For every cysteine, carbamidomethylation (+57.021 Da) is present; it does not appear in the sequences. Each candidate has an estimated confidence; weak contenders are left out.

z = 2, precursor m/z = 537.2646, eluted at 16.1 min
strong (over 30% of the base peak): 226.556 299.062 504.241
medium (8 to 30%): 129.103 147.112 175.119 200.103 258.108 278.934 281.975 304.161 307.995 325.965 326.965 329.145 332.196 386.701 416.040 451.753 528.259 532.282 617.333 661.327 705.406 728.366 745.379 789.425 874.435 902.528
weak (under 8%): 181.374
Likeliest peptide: QAEQLAEER (prob. 0.99)
Modified residues: none; Precursor mass error: -0.2 ppm; Matched intensity: 33%; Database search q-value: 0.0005; Order not shown by the fragments: Q1-A2, A6-E7
Peak identities: 175.119: y1+ | 200.103: b2+ | 304.161: y2+ | 329.145: b3+ | 504.241: y4+ | 528.259: parent-H2O++ | 617.333: y5+ | 728.366: y6-NH3+ | 745.379: y6+ | 874.435: y7+

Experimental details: Organism(s): Fomitopsis pinicola. Digestion protease: trypsin. Spectra were acquired on Orbitrap Exploris 480.